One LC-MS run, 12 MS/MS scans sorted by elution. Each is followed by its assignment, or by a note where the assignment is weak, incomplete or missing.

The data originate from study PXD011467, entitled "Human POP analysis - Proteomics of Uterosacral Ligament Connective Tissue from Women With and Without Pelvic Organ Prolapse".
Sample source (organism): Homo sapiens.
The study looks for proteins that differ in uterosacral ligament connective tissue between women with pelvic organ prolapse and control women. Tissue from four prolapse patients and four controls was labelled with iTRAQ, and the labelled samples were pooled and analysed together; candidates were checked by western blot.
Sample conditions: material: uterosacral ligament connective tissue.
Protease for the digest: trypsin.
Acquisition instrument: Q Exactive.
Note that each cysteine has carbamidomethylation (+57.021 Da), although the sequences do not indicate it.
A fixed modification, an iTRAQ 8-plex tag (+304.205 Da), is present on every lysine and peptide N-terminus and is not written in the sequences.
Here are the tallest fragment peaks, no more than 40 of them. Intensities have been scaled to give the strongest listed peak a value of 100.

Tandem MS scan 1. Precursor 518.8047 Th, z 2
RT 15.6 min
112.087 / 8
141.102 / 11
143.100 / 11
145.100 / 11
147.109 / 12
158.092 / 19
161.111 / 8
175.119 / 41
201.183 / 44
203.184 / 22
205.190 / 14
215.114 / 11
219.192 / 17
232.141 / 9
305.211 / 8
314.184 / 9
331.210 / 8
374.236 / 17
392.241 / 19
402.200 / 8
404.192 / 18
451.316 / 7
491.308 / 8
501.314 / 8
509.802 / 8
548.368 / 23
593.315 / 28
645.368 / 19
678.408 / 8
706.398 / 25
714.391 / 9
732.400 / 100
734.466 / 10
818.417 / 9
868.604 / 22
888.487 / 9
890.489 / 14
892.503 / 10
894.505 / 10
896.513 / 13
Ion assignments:
175.119  y1
593.315  b4
706.398  b5
645.368  y7
392.241  b1
158.092  y1-NH3
215.114  y2-NH3
314.184  y3-NH3
232.141  y2
501.314  y5
509.802  precursor-H2O++
112.087  imm R-NH3
331.210  y3
678.408  a5
305.211  intact tag
Peptide candidates:
1) SGSGLVGR 99%
Calculated mass: 1035.5980 Da | Error: -3.0 ppm | Explained intensity: 34% | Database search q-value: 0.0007 | Protein: Clusterin (CLU, P10909)

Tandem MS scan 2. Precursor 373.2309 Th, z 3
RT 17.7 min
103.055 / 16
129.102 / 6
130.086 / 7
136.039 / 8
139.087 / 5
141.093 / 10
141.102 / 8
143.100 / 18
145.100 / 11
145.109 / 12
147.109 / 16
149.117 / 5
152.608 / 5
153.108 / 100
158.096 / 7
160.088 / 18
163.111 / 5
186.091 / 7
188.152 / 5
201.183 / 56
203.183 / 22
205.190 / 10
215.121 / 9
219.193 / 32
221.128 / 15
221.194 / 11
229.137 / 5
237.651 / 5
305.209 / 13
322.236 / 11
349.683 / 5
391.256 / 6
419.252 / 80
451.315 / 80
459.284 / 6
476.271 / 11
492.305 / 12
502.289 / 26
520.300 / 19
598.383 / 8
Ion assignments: nothing assigned
Peptide candidates: no reliable match

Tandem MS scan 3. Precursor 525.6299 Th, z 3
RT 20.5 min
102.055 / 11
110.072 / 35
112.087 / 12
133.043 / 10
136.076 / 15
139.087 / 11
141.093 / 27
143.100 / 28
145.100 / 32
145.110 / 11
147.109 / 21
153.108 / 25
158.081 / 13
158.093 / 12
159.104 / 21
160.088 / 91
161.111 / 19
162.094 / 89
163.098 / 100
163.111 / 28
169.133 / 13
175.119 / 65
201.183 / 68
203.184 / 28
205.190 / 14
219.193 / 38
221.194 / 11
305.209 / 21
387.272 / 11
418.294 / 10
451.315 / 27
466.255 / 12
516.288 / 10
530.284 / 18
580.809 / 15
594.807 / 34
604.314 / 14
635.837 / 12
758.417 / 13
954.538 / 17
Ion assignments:
175.119  y1
594.807  b7++
530.284  b6++
954.538  y8
604.314  b2-NH3
758.417  y6
158.093  y1-NH3
112.087  imm R-NH3
466.255  b5++
102.055  imm E
387.272  y3
133.043  imm C(cam)
Peptide candidates:
1) CRPVNQEIVR 99%
Calculated mass: 1573.8665 Da | Error: +0.8 ppm | Explained intensity: 22% | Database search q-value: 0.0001 | Protein: Basement membrane-specific heparan sulfate proteoglycan core protein (HSPG2, P98160)

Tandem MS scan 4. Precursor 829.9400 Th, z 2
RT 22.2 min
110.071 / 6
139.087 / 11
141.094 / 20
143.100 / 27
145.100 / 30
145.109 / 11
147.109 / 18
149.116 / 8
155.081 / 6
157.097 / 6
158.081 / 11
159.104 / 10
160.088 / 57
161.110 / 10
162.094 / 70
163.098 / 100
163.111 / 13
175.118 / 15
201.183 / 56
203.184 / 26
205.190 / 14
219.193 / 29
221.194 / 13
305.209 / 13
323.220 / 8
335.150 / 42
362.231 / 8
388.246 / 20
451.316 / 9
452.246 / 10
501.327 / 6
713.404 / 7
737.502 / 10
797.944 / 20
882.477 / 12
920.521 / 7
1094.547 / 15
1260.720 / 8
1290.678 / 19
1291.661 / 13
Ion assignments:
335.150  y2
797.944  precursor-CH4SO++
1094.547  y6
175.118  y1
882.477  y4
452.246  b1
Peptide candidates:
1) M[+15.9949]LPDKDCR 90%
Calculated mass: 1657.8741 Da | Error: -5.2 ppm | Explained intensity: 14% | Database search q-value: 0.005 | Protein: Cofilin-1 (CFL1, P23528)

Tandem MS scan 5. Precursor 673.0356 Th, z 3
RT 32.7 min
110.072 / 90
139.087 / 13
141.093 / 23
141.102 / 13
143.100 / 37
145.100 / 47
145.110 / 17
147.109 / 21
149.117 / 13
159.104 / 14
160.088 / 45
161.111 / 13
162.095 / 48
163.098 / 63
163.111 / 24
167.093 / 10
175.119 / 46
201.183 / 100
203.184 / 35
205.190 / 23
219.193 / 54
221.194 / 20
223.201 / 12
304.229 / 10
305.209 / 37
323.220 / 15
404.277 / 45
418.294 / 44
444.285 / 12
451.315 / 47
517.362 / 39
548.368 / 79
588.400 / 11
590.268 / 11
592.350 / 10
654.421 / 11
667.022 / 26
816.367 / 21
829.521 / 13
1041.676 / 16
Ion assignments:
110.072  imm H
548.368  y2
451.315  y1
404.277  b1
517.362  b2
305.209  intact tag
588.400  b3
Peptide candidates:
1) VIACDGGGGALGHPK 90%
Calculated mass: 2016.1036 Da | Error: -9.2 ppm | Explained intensity: 28% | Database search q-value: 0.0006 | Protein: NADH dehydrogenase [ubiquinone] iron-sulfur protein 6, mitochondrial (NDUFS6, O75380)

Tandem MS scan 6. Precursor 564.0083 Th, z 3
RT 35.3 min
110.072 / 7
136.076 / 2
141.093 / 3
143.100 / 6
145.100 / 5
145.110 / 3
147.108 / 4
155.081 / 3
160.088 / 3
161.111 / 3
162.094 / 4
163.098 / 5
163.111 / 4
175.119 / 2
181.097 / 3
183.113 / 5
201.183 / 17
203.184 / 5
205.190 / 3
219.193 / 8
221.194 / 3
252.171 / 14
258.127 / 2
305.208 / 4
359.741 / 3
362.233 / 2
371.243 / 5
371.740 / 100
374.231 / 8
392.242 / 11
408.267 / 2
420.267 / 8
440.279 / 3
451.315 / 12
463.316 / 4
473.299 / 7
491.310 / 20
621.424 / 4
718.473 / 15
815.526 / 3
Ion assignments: nothing assigned
Peptide candidates: unassigned

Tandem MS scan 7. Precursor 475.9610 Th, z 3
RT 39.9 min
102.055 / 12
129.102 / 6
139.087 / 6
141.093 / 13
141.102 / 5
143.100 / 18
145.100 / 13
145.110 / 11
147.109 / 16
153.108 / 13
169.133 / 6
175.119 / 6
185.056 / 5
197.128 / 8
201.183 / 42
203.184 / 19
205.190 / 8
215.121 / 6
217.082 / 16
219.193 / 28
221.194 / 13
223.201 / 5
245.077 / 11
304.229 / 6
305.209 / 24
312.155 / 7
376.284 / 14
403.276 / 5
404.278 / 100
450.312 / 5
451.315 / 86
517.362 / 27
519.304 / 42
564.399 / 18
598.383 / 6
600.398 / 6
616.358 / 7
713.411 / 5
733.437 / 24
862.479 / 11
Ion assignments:
404.278  b1
451.315  y1
517.362  b2
305.209  intact tag
733.437  b4
564.399  y2
217.082  TD internal
376.284  a1
102.055  imm E
862.479  b5
245.077  DE internal
600.398  b3-H2O
Peptide candidates:
1) VLTDELK 99%
Calculated mass: 1424.8700 Da | Error: -6.2 ppm | Explained intensity: 52% | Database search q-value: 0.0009 | Protein: Transforming growth factor-beta-induced protein ig-h3 (TGFBI, Q15582)

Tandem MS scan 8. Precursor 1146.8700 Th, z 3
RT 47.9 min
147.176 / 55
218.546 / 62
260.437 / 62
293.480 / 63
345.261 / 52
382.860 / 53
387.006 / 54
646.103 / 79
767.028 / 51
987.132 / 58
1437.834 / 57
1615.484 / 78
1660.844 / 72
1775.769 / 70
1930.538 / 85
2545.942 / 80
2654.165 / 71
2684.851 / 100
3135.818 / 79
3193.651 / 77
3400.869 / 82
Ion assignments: nothing assigned
Peptide candidates: unknown

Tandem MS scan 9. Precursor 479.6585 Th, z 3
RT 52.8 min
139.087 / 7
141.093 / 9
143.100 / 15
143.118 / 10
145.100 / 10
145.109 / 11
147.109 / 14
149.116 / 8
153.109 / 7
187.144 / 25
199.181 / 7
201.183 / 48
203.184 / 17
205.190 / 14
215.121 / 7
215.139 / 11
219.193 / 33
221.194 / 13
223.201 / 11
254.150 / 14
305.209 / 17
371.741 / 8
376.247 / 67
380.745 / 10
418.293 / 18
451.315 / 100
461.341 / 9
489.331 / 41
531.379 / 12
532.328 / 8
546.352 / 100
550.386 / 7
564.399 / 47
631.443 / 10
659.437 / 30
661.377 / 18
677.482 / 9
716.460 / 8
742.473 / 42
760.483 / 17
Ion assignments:
546.352  b3
451.315  y1
376.247  b1
564.399  y2
742.473  b5-H2O
489.331  b2
659.437  b4
187.144  IT-CO internal
760.483  b5
305.209  intact tag
215.139  IT internal
631.443  a4
461.341  a2
677.482  y3
Peptide candidates:
1) ALGITLIK 99%
Calculated mass: 1435.9588 Da | Error: -3.5 ppm | Explained intensity: 61% | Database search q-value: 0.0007 | Protein: Glycerol-3-phosphate dehydrogenase 1-like protein (GPD1L, Q8N335)

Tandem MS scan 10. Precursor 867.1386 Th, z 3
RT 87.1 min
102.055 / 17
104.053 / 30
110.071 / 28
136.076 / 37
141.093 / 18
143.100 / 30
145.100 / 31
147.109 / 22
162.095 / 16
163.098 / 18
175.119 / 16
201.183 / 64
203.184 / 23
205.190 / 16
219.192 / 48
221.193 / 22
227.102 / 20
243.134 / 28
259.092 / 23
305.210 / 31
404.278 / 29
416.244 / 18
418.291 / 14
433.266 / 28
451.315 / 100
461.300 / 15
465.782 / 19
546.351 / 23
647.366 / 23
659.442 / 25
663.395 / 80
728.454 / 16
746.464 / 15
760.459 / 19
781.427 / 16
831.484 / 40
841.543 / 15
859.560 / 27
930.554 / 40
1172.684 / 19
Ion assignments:
451.315  y1
663.395  y3
305.210  intact tag
104.053  imm M
433.266  b1
859.560  b5
659.442  b3
546.351  b2
102.055  imm E
728.454  b4-H2O
841.543  b5-H2O
746.464  b4
Peptide candidates:
1) QIISILESMSNDTSLPDK 90%
Calculated mass: 2598.4036 Da | Error: -3.7 ppm | Explained intensity: 36% | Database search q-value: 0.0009 | Protein: Mitogen-activated protein kinase kinase kinase 20 (MAP3K20, Q9NYL2)

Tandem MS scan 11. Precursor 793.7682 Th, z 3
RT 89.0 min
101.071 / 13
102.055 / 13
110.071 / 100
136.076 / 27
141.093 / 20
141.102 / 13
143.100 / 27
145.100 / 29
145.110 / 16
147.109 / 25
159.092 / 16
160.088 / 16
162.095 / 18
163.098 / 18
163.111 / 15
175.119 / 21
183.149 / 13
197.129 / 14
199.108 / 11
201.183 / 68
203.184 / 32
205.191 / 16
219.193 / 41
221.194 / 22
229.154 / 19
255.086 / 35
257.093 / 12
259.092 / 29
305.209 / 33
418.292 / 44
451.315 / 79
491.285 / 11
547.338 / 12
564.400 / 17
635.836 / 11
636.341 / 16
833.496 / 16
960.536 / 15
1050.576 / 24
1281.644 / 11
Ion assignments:
451.315  y1
159.092  imm W
833.496  b5
102.055  imm E
491.285  b1
Peptide candidates:
1) WAASLENLLEDPEGVK 35%
2) another sequence or form 65%

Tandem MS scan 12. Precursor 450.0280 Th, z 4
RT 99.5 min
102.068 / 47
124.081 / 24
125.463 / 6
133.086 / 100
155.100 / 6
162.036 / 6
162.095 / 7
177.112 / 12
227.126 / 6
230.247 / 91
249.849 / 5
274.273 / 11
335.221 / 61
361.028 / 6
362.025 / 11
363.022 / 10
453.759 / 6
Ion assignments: nothing assigned
Peptide candidates: no confident match